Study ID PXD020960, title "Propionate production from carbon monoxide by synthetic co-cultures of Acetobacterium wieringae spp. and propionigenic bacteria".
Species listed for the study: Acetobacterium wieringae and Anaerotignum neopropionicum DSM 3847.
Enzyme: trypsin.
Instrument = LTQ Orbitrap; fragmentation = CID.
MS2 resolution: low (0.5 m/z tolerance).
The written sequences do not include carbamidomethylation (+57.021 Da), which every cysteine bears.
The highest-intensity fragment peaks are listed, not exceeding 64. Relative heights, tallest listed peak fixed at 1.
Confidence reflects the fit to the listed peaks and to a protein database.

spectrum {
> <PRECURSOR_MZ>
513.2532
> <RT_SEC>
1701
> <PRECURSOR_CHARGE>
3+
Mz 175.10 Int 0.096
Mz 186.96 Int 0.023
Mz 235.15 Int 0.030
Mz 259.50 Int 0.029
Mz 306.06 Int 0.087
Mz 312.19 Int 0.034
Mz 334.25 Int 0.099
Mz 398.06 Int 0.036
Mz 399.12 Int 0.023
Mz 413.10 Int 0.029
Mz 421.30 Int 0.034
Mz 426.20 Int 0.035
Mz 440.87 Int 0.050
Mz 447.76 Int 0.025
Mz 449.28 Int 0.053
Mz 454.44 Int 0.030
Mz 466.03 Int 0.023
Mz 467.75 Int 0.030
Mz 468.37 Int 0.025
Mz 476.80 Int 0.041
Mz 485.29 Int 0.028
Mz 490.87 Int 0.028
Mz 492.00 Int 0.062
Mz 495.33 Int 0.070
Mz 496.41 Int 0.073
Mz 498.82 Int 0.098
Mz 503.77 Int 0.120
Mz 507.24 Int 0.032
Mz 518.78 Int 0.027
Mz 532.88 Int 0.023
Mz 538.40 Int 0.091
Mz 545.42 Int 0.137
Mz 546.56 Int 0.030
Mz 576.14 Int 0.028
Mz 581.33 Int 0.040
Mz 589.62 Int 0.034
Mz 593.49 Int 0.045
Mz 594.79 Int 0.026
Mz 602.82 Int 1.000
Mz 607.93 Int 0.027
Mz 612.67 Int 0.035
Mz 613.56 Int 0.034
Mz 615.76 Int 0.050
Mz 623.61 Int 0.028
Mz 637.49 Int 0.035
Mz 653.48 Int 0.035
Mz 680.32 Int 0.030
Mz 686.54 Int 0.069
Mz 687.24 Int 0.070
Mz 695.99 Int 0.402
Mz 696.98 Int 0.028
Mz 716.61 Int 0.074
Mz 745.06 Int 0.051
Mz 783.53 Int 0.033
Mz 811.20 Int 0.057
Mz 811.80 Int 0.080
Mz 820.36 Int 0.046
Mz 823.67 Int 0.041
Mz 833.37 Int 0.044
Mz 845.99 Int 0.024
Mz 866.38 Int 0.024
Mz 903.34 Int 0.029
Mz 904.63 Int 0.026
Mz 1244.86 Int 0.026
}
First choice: FWDGKADVTNAWK [confident, 99%]
Mods: none
Calculated monoisotopic mass: 1536.7361 Da
Error: +1.1 ppm
Matched intensity: 46%
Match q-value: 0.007
Fragment annotation:
| m/z | ion |
|---|---|
| 602.82 | y11++ |
| 695.99 | y12++ |
| 545.42 | y10++ |
| 334.25 | b2 |
| 306.06 | a2 |
| 449.28 | b3 |
| 820.36 | b7 |
| 833.37 | y7 |
| 421.30 | a3 |
| 904.63 | y8 |